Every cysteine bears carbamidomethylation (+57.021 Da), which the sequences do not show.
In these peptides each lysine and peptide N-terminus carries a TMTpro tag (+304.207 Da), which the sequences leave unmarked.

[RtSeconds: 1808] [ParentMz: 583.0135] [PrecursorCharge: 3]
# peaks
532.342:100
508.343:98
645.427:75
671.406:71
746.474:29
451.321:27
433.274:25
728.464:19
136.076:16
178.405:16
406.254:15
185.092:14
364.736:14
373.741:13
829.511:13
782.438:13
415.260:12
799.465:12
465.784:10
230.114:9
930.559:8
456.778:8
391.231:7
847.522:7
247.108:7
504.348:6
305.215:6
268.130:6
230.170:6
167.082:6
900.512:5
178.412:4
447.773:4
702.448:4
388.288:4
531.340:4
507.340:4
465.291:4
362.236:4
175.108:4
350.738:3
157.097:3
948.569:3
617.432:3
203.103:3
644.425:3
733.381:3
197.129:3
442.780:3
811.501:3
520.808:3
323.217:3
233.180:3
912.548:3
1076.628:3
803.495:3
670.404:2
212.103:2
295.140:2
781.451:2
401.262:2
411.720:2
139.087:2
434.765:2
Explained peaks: 136.076 immonium Y, 175.108 int TT-CO, 185.092 int TT-H2O, 203.103 int TT, 212.103 int TQ-H2O, 230.114 int TQ, 305.215 cleaved tag, 362.236 b1, 415.260 b2-H2O, 433.274 b2, 451.321 y1, 504.348 a3, 508.343 y2, 532.342 b3, 617.432 a4, 645.427 b4, 671.406 y3, 728.464 b5-H2O, 746.474 b5, 781.451 y4-H2O, 782.438 y4-NH3, 799.465 y4, 829.511 b6-H2O, 847.522 b6, 900.512 y5, 930.559 b7-H2O, 948.569 b7, 1076.628 b8
Best hit: GAVLTTTQYGK
Chance of being right: 99%
Calculated monoisotopic mass: 1746.0173 Da
Bond coverage: 10 of 10
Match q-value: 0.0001
Species: Homo sapiens
Precursor neutral mass: 1746.019 Da

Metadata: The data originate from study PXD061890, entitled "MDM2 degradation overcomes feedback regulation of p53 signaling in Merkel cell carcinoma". Organism: Homo sapiens. The digesting enzyme was trypsin. Acquisition: HCD on Orbitrap Fusion Lumos.